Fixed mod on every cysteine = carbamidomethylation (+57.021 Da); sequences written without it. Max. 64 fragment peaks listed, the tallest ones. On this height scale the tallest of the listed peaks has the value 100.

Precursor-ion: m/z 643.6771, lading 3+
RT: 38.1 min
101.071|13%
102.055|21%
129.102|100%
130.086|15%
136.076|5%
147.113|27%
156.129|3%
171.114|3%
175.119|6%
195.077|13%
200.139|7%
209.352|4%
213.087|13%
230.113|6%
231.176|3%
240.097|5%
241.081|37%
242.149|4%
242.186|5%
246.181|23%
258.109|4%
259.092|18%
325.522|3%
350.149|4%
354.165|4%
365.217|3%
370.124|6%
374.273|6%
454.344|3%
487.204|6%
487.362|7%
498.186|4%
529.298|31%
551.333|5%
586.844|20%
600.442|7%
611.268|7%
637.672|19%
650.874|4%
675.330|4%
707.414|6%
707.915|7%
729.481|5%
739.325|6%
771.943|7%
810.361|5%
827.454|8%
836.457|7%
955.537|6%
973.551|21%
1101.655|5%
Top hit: QEEELQAKDEELLKVK (prob. 0.99)
Mods: none
Precursor mass error: -0.4 ppm
Intensity explained: 81%
Backbone bonds with an ion: 13 of 15
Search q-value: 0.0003
From protein: Myosin-10 (MYH10, P35580)
Protein positions: 850-865
Protein's organism: Homo sapiens
Assigned peaks:
- 101.07: a1
- 102.06: Imm-E
- 129.10: y1-H2O
- 130.09: y1-NH3
- 147.11: y1
- 200.14: internal AK
- 230.11: a2
- 240.10: b2-H2O
- 241.08: b2-NH3
- 242.15: internal LQ
- 242.19: internal LK
- 246.18: y2
- 258.11: b2
- 259.09: internal EE
- 370.12: b3-NH3
- 374.27: y3
- 487.20: internal DEEL
- 487.36: y4
- 498.19: b4-H2O
- 551.33: y9^2
- 586.84: y10^2
- 600.44: y5
- 611.27: b5-H2O
- 637.67: prec-H2O^3
- 650.87: y11^2
- 707.41: y12^2
- 707.92: y12^2+i
- 729.48: y6
- 739.33: b6-H2O
- 771.94: y13^2
- 810.36: b7-H2O
- 827.45: y14-H2O^2
- 836.46: y14^2
- 955.54: y8-H2O
- 973.55: y8
- 1101.66: y9

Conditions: Origin (species): Homo sapiens. The digest was prepared with trypsin. The mass spectrometer was Q Exactive HF.